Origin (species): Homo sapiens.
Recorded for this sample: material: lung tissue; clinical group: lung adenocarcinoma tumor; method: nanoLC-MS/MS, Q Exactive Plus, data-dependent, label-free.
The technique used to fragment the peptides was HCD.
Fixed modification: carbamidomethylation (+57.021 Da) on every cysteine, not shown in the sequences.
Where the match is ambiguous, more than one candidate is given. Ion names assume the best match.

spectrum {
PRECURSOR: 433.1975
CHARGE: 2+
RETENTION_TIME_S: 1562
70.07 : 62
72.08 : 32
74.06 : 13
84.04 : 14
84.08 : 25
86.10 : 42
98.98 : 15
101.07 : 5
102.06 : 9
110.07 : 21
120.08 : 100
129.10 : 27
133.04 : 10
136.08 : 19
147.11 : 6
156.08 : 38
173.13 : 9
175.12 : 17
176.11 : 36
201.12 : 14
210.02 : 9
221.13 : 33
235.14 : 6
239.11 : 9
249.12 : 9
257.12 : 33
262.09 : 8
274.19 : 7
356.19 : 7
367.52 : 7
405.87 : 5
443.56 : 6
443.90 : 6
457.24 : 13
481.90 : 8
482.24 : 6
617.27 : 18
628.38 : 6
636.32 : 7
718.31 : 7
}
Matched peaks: 156.08 [y1 +H], 257.12 [y2 +T], 356.19 [y3 +V], 457.24 [y4 +T], 617.27 [y5 +C], 718.31 [y6 +T], 249.12 [b2 +FT], 239.11 [y2-H2O], 221.13 [a2], 173.13 [int TV-CO], 201.12 [int TV], 262.09 [int TC], 72.08 [Imm-V], 74.06 [Imm-T], 110.07 [Imm-H], 120.08 [Imm-F], 133.04 [Imm-C(cam)]
Proposed peptide: FTCTVTH - 99%
Formula: C37H56N10O12S | Monoisotopic mass: 864.3800 Da | Precursor error: +0.5 ppm | Bond coverage: 6 of 6 | Observed mass: 864.380 Da | Order not shown by the fragments: none